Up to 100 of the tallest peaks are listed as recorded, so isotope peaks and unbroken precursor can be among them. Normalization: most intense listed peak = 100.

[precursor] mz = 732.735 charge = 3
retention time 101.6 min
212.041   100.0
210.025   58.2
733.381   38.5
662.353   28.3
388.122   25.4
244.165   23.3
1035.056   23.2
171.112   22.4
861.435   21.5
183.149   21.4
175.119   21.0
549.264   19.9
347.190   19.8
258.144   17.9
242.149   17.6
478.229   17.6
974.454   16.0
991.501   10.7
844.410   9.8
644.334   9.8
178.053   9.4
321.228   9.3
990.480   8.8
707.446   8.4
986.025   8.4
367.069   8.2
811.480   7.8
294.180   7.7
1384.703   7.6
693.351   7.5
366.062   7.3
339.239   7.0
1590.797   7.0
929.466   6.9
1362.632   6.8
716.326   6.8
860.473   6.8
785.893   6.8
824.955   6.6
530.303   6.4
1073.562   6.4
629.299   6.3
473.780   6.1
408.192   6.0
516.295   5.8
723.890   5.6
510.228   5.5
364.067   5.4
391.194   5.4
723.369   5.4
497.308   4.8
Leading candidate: KPLTGPLKEELEQALAMAEK
Probability correct: 99%
Elemental formula: C97H166N24O31S
Calculated monoisotopic mass: 2195.1872 Da
Backbone bonds with an ion: 10 of 19
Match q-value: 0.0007
Protein: Clusterin (CLUS, C0H9Y2)
Position in protein: 336-355
Taxon: Salmo salar
Residues whose order the peaks leave open: K1-P2, T4-G5, P6-L7, K8-L11, Q13-A14, A18-K20
Peak annotations: 662.353 is y6, 861.435 is y8, 549.264 is y5, 347.190 is y3, 258.144 is y2-H2O, 478.229 is y4, 844.410 is y8-NH3, 644.334 is y6-H2O, 321.228 is b3-H2O, 990.480 is y9, 707.446 is b7, 986.025 is y18(2+), 339.239 is b3, 929.466 is y17(2+), 473.780 is b9-H2O(2+), 723.890 is b13-NH3(2+), 497.308 is b5

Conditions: Material from Salmo salar was analysed. Conditions of this sample: material: blood plasma. Proteins were proteolysed with trypsin. Run on Q Exactive.